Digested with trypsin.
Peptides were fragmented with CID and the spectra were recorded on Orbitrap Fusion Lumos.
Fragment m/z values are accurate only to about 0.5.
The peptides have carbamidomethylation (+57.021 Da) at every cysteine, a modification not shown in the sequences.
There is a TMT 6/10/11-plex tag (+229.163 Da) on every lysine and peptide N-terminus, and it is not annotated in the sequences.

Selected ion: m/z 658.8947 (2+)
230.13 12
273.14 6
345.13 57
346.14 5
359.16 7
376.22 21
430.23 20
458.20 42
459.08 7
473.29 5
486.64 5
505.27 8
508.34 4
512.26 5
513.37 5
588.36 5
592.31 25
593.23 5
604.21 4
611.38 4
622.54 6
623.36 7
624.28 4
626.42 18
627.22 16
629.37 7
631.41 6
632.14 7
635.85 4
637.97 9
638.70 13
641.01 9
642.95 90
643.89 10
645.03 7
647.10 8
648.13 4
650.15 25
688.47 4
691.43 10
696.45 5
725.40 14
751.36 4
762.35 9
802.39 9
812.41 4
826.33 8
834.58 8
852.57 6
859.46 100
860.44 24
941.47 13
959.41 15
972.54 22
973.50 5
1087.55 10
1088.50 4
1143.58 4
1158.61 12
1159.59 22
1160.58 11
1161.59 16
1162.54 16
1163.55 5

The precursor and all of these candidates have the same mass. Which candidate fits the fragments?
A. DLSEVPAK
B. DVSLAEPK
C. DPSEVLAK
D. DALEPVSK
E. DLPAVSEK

The answer is DLPAVSEK, option E. Series b and y, matched ions: 9 for A, 7 for B, 5 for C, 5 for D and 15 for E.

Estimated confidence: 99%
Identified fragments: y6 859.46; b1 345.13; b2 458.20; y3 592.31; prec-H2O^2 650.15; y6+i 860.44; y7 972.54; y1 376.22; a2 430.23; b4 626.42; b5 725.40; b7 941.47; y4 691.43; y5 762.35; y2 505.27; y1-NH3 359.16; b2+i 459.08; y3+i 593.23; y7+i 973.50; b6 812.41